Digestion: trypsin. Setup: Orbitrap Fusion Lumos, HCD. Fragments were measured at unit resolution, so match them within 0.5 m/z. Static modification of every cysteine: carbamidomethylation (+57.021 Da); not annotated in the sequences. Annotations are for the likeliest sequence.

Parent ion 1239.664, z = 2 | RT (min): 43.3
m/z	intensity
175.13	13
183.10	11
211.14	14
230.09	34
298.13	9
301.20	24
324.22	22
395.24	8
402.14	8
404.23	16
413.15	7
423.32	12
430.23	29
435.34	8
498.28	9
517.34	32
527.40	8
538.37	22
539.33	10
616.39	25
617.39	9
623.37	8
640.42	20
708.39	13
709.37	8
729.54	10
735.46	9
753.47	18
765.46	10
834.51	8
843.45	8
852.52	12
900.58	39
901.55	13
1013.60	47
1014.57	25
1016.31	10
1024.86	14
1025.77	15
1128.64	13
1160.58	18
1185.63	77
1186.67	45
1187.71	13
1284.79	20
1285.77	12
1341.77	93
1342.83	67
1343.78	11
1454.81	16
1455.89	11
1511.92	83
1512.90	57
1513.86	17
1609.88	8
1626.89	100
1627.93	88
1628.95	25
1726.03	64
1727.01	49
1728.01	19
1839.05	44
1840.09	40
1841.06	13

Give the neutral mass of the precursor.
Applying (m/z − 1.00728) × 2 yields 2477.313 Da.

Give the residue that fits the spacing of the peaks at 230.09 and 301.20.
Subtraction gives 71.11, which matches the residue mass of alanine (A) (71.04).

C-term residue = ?
It is arginine (R).

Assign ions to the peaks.
y16+: 1626.89
y13+: 1341.77
y16+ isotope: 1627.93
y15+: 1511.92
y11+: 1185.63
y13+ isotope: 1342.83
y17+: 1726.03
y15+ isotope: 1512.90
y17+ isotope: 1727.01
y9+: 1013.60
y11+ isotope: 1186.67
y18+: 1839.05
y18+ isotope: 1840.09
y8+: 900.58
b2+: 230.09
y4+: 517.34
b4+: 430.23
y5+: 616.39
y9+ isotope: 1014.57
b3+: 301.20
y12+: 1284.79
b6+: 640.42
b7+: 753.47
y3+: 404.23
y14+: 1454.81
y1+: 175.13
y10+: 1128.64
y8+ isotope: 901.55
b8+: 852.52
y12+ isotope: 1285.77
y14+ isotope: 1455.89
y20-H2O++: 1016.31
y6+: 729.54
b7-H2O+: 735.46
y5+ isotope: 617.39
b6-NH3+: 623.37
b5+: 527.40
y7+: 843.45
b8-H2O+: 834.51
y16-NH3+: 1609.88
b4-NH3+: 413.15

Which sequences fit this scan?
TQAEPILVDGLGVGDIGNIVLNDR
Confidence in the match: near certain, 99%
Also possible: nothing close

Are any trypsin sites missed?
Zero missed sites.